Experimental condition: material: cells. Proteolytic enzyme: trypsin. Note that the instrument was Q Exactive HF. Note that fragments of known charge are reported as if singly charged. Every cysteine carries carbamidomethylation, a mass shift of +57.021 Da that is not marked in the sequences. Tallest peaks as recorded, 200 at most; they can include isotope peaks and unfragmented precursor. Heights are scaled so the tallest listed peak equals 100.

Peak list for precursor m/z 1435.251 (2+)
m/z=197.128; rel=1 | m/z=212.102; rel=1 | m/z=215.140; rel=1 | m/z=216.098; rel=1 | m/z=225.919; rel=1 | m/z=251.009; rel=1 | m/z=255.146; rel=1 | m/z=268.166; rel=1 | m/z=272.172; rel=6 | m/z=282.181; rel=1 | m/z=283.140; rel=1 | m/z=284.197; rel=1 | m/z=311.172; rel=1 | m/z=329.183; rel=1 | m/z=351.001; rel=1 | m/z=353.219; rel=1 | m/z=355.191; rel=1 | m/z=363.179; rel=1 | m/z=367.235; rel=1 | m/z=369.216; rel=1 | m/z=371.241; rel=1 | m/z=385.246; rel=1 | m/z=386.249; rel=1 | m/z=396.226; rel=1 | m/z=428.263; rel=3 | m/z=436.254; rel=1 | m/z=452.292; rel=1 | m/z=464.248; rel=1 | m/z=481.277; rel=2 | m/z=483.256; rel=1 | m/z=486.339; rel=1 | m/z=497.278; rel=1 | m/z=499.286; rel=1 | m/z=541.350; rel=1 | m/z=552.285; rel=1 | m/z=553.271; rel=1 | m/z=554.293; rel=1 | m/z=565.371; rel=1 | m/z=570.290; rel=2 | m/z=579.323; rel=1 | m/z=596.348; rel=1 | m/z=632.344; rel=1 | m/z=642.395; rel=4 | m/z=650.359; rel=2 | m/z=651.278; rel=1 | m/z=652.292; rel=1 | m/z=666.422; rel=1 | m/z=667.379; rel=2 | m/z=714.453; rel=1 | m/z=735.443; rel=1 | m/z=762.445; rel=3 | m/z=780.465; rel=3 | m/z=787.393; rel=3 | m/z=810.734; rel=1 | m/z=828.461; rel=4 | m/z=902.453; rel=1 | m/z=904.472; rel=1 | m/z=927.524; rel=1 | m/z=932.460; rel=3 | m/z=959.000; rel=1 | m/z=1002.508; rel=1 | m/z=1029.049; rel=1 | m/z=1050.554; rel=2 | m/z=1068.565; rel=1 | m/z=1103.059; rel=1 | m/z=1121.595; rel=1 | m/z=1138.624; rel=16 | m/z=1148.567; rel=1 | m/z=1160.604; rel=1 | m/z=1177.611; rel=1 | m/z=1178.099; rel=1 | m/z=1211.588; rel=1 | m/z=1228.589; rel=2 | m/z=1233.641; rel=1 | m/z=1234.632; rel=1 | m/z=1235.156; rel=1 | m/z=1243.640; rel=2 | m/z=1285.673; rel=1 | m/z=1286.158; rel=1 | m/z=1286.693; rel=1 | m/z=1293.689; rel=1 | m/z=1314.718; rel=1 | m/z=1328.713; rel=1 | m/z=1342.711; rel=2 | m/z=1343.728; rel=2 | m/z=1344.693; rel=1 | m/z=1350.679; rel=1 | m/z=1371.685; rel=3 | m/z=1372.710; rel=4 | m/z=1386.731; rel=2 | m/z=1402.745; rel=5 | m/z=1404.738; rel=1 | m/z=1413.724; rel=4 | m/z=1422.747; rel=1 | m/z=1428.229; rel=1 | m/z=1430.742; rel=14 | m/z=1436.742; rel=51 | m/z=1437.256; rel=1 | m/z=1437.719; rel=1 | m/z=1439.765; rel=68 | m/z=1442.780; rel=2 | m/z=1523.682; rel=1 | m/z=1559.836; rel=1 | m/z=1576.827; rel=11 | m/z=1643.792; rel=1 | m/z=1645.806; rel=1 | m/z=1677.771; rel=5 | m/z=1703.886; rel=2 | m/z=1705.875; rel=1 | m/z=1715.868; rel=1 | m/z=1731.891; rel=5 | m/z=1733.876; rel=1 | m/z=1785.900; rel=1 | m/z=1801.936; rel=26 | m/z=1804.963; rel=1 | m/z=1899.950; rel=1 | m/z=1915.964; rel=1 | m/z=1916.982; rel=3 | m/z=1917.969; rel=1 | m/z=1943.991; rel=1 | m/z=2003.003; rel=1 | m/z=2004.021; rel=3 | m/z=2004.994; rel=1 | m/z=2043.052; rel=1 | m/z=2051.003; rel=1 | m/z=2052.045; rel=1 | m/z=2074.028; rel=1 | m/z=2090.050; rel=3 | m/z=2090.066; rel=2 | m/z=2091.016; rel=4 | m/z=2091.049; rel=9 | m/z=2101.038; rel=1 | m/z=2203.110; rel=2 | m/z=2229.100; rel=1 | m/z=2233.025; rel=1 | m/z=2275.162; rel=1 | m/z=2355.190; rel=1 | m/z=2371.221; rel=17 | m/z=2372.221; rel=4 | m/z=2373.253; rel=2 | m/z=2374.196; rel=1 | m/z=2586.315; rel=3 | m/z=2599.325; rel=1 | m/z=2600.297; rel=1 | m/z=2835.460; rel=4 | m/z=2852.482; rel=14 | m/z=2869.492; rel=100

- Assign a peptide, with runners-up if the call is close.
  AVLTNPAISSNPQHPGFPNVGETIGVPR
Certainty: 0.99
Runners-up: nothing close

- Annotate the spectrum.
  [(197.128, "int VP"), (212.102, "int NP"), (215.140, "int LT"), (216.098, "int TN"), (255.146, "y2-NH3"), (272.172, "y2"), (282.181, "int PAI"), (283.140, "int NPA"), (284.197, "b3"), (311.172, "int PNV"), (329.183, "int LTN"), (363.179, "int PQH"), (367.235, "b4-H2O"), (369.216, "int PAIS"), (371.241, "y3"), (385.246, "b4"), (396.226, "int NPAI"), (428.263, "y4"), (481.277, "b5-H2O"), (499.286, "b5"), (541.350, "y5"), (570.290, "int PAISSN"), (596.348, "b6"), (642.395, "y6"), (650.359, "b7-NH3"), (667.379, "b7"), (762.445, "b8-H2O"), (780.465, "b8"), (828.461, "y8"), (927.524, "y9"), (1050.554, "b11-H2O"), (1068.565, "b11"), (1121.595, "y11-NH3"), (1138.624, "y11"), (1177.611, "y23-NH3²⁺"), (1234.632, "y24-NH3²⁺"), (1293.689, "b13"), (1342.711, "y13"), (1402.745, "a14"), (1413.724, "b14-NH3"), (1422.747, "y14-NH3"), (1430.742, "b14"), (1439.765, "y14"), (1576.827, "y15"), (1703.886, "a17"), (1731.891, "b17"), (1801.936, "y17"), (1915.964, "y18"), (2003.003, "y19"), (2090.050, "y20"), (2203.110, "y21"), (2371.221, "y23"), (2372.221, "y23 13C"), (2586.315, "y25"), (2869.492, "precursor")]

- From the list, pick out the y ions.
  y2, y3, y4, y5, y6, y8, y9, y11, y13, y14, y15, y17, y18, y19, y20, y21, y23 and y25.

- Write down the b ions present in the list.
  b3, b4, b5, b6, b7, b8, b11, b13, b14 and b17.